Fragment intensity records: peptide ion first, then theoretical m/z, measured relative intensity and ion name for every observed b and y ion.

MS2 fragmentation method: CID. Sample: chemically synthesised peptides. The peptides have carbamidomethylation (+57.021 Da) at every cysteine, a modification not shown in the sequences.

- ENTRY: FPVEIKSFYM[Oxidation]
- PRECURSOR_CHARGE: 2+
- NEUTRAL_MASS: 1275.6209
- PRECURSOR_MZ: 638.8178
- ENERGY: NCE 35
565.284;100 y_9 2+
933.439;51 y_7
1032.507;42 y_8
804.396;38 y_6
691.312;30 y_5
473.239;17 b_4
1111.582;17 b_9
329.117;14 y_2
245.128;13 b_2
586.324;12 b_5
948.519;9 b_8
344.197;9 b_3
563.217;7 y_4
556.295;6 b_9 2+
714.419;5 b_6
516.757;5 y_8 2+
1129.560;4 y_9
476.185;3 y_3
801.451;3 b_7
467.223;1 y_7 2+
402.702;1 y_6 2+
401.229;1 b_7 2+
346.160;1 y_5 2+

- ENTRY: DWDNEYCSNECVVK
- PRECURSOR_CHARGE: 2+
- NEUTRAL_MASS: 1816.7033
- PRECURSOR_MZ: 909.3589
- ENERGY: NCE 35
995.428;100 y_8
1158.492;100 y_9
835.398;65 y_7
660.226;46 b_5
823.289;31 b_6
505.280;26 y_4
748.366;20 y_6
1671.605;20 b_13
1287.534;16 y_10
1401.577;16 y_11
983.320;15 b_7
634.323;14 y_5
1516.604;13 y_12
1313.438;11 b_10
1572.537;10 b_12
851.845;7 y_13 2+
758.806;7 y_12 2+
1070.352;7 b_8
417.140;6 b_3
302.114;6 b_2
531.183;5 b_4
644.271;5 y_10 2+
345.250;5 y_3
1184.395;4 b_9
1473.468;4 b_11
418.203;2 y_7 2+
498.218;1 y_8 2+

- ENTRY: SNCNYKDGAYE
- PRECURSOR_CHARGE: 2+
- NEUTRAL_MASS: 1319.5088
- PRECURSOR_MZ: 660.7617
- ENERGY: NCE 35
1010.400;100 b_9
311.124;67 y_2
587.235;52 b_10 2+
682.304;51 y_6
560.224;47 y_9 2+
639.219;45 b_5
959.411;30 y_8
1173.463;26 b_10
845.368;25 y_7
1119.441;24 y_9
554.209;17 y_5
362.113;11 b_3
767.314;10 b_6
882.341;10 b_7
476.156;8 b_4
202.082;6 b_2
939.362;4 b_8
439.182;3 y_4
382.161;2 y_3
505.703;2 b_9 2+
441.674;1 b_7 2+
480.209;1 y_8 2+
384.161;1 b_6 2+
470.185;1 b_8 2+
423.187;1 y_7 2+
341.656;1 y_6 2+

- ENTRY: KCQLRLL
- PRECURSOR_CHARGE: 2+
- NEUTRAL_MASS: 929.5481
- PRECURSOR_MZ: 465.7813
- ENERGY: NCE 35
802.460;100 y_6
642.430;34 y_5
401.287;17 y_3
401.734;17 y_6 2+
400.234;16 b_6 2+
514.371;10 y_4
343.692;7 b_5 2+
289.133;5 b_2
686.377;3 b_5
245.186;2 y_2
799.461;1 b_6
530.276;1 b_4
417.191;1 b_3
321.719;1 y_5 2+
265.641;1 b_4 2+
132.102;1 y_1

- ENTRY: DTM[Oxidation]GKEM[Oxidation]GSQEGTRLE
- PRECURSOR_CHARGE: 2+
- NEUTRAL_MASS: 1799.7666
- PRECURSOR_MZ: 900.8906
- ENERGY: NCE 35
843.377;100 y_15 2+
827.364;49 b_15 2+
882.333;48 b_8
575.315;37 y_5
976.469;30 y_9
1252.547;29 y_11
770.822;23 b_14 2+
1123.505;22 y_10
719.336;19 y_13 2+
792.853;18 y_14 2+
704.357;18 y_6
1226.466;12 b_11
678.276;10 b_6
690.825;9 y_12 2+
919.448;8 y_8
832.416;8 y_7
417.246;8 y_3
1437.664;7 y_13
421.139;4 b_4
518.293;3 y_4
549.216;3 b_10 2+
549.234;3 b_5
1097.424;3 b_10
485.186;3 b_9 2+
642.248;2 b_12 2+
1384.536;2 b_13
364.117;2 b_3
613.737;2 b_11 2+
1283.488;2 b_12
969.365;2 b_9
1380.642;2 y_12
626.777;1 y_11 2+
261.145;1 y_2
692.771;1 b_13 2+
460.228;1 y_8 2+
1540.637;1 b_14

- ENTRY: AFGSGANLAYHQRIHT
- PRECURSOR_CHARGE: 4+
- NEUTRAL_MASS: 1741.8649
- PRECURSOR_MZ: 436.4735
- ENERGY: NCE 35
508.927;100 y_14 3+
219.113;6 b_2
557.950;6 y_15 3+
690.860;6 y_12 2+
513.267;5 y_8 2+
418.223;3 y_10 3+
477.749;3 y_7 2+
626.831;3 y_10 2+
489.920;3 y_13 3+
569.809;2 y_9 2+
460.909;2 y_12 3+
605.268;1 b_7
380.209;1 y_9 3+
491.225;1 b_6
662.349;1 y_11 2+
342.514;1 y_8 3+
396.217;1 y_6 2+
541.943;1 b_15 3+
276.134;1 b_3
420.188;1 b_5
363.166;1 b_4
718.352;1 b_8
734.376;1 y_13 2+
370.208;1 y_3
545.259;1 b_11 2+
327.688;1 y_5 2+
318.835;1 y_7 3+
526.310;1 y_4
654.368;1 y_5
762.887;1 y_14 2+
441.902;1 y_11 3+
496.257;1 b_14 3+
257.124;1 y_2
264.481;1 y_6 3+
129.066;1 y_2 2+
458.562;1 b_13 3+
609.289;1 b_12 2+
789.389;1 b_9
687.339;1 b_13 2+
263.658;1 y_4 2+
791.427;1 y_6
954.490;1 y_7
1025.528;1 y_8
176.108;1 y_4 3+
120.066;1 y_1